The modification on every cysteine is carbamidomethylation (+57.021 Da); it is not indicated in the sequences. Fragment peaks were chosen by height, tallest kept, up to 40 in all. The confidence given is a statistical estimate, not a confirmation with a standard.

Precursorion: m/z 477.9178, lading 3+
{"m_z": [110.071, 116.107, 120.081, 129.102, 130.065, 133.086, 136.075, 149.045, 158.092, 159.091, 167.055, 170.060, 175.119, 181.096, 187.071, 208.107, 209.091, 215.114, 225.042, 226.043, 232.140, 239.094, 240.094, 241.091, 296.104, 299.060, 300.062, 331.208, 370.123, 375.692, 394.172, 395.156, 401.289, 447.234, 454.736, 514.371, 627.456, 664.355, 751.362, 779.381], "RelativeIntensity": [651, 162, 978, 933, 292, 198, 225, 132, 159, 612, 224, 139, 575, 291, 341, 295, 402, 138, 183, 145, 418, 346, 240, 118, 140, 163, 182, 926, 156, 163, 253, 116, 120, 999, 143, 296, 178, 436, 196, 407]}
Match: QPGELKDWFVGR [0.90]
Elemental formula: C66H98N18O18; Theoretical neutral mass: 1430.7306 Da; Precursor error: +0.6 ppm; Intensity explained: 49%; Protein: Carboxypeptidase E (CPE, P16870); Residues: 168-179; Protein's organism: Homo sapiens; Neutral mass: 1430.732 Da; Order taken from the database: Q1-K6, W8-F9
Labelled peaks:
| m/z | ion |
|---|---|
| 175.119 | y1 |
| 232.140 | y2 |
| 331.208 | y3 |
| 664.355 | y5 |
| 779.381 | y6 |
| 158.092 | y1-NH3 |
| 215.114 | y2-NH3 |
| 208.107 | b2-H2O |
| 209.091 | b2-NH3 |
| 394.172 | b4-H2O |
| 395.156 | b4-NH3 |
| 751.362 | b7-NH3 |
| 375.692 | b7-H2O++ |
| 187.071 | int. GE |
| 120.081 | immonium F |
| 159.091 | immonium W |

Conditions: Taxonomy: Homo sapiens. The sample: material: urine; clinical group: healthy; extract: protein fraction (ultrafiltration retentate, digested); fraction: fraction 7-9; method: LC-MS/MS, Q Exactive. Which fragmentation method? HCD.